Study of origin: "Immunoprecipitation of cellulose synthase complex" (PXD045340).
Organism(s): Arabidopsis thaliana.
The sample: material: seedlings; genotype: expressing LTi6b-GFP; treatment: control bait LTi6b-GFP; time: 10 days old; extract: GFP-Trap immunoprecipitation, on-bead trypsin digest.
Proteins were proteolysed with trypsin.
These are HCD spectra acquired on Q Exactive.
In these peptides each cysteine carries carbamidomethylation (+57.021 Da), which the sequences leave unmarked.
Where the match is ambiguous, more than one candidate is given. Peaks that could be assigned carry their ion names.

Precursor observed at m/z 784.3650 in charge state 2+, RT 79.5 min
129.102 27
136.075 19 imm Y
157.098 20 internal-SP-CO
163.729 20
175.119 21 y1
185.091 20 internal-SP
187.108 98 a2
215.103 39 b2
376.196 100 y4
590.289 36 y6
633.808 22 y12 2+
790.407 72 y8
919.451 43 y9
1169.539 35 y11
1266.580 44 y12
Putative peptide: DVSPSYESLVDGSGR
Estimated probability: 0.99
Molecular formula: C65H102N18O27
Intensity explained: 92%
Bond coverage: 8 of 14
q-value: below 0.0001
Observed mass: 1566.715 Da
Stretches of unproven order: D1-V2, S5-Y6, S8-L9, V10-D11, G12-G14